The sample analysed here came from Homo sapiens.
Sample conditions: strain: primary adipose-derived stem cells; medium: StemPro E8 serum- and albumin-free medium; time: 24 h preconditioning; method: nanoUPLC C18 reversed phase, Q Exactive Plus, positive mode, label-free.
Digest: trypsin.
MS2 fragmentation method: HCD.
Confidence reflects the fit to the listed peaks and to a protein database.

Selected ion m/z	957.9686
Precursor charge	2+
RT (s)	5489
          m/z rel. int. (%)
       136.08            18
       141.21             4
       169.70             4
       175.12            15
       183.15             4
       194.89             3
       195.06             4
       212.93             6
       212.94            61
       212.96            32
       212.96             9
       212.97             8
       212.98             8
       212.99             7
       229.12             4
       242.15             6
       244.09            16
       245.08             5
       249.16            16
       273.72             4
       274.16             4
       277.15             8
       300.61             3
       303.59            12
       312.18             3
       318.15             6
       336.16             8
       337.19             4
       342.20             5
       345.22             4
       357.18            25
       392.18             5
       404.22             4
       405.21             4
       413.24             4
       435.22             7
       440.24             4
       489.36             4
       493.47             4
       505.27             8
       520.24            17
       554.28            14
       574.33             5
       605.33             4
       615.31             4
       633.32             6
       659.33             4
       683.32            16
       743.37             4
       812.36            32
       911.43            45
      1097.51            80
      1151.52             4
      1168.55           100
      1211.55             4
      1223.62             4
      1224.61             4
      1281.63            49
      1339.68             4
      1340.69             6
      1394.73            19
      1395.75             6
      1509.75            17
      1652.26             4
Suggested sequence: YLQDLLAWVEENQHR at M+1 [0.90]
Elemental formula: C86H128N24O26; Theoretical neutral mass: 1912.9432 Da; From protein: Plectin (PLEC, Q15149); Residues: 661-675; Measured neutral mass: 1913.923 Da (M+1 peak); Order not fixed by the main ion series: Y1-L2
Peak assignments:
m/z 136.08: imm(Y)
m/z 175.12: y1
m/z 229.12: int DL
m/z 242.15: int LQ
m/z 244.09: int QD
m/z 249.16: a2
m/z 277.15: b2
m/z 312.18: y2
m/z 342.20: int DLL
m/z 357.18: int LQD
m/z 405.21: b3
m/z 413.24: int DLLA
m/z 440.24: y3
m/z 520.24: b4
m/z 554.28: y4
m/z 605.33: a5
m/z 615.31: b5-H2O
m/z 633.32: b5
m/z 683.32: y5
m/z 812.36: y6
m/z 911.43: y7
m/z 1097.51: y8
m/z 1151.52: y9-NH3
m/z 1168.55: y9
m/z 1281.63: y10
m/z 1509.75: y12